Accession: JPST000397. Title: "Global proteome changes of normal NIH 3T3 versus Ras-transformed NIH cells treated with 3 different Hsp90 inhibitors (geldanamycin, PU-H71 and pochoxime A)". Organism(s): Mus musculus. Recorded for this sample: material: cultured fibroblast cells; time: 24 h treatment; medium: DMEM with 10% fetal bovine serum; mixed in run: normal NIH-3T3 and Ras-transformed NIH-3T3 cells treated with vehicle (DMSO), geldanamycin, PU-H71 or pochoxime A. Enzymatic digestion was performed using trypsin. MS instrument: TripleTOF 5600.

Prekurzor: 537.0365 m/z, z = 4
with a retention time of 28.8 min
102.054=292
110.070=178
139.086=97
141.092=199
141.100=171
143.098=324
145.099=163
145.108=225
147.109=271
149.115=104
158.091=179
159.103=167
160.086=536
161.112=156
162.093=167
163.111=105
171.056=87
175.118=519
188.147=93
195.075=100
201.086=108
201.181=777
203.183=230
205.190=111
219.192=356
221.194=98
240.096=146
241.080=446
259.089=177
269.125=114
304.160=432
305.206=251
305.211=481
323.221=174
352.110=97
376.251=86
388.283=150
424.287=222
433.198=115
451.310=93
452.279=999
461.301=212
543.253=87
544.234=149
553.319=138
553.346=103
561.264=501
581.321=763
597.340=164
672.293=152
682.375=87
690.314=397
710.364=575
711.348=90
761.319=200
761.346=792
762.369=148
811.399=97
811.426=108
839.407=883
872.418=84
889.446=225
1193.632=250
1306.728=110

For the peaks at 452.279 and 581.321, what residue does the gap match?
The distance between the peaks is 129.042, which fits the residue mass of glutamate (E), 129.043.

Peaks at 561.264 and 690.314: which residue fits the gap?
A gap of 129.050 fits glutamate (E), residue mass 129.043.

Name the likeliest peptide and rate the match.
1. [iTRAQ8plex]-FEEEIK[iTRAQ8plex]AEQEER [0.99]

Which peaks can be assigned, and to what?
452.279 [b1], 839.407 [b4], 761.346 [y6], 581.321 [b2], 710.364 [b3], 175.118 [y1], 561.264 [y4], 305.211 [intact tag], 241.080 [internal EE-H2O], 304.160 [y2], 690.314 [y5], 102.054 [E immonium], 1193.632 [y7], 424.287 [a1], 158.091 [y1-NH3], 259.089 [internal EE], 672.293 [y5-H2O], 544.234 [y4-NH3], 553.319 [a2], 433.198 [y3], 1306.728 [y8], 201.086 [internal AE], 543.253 [y4-H2O], 682.375 [a3]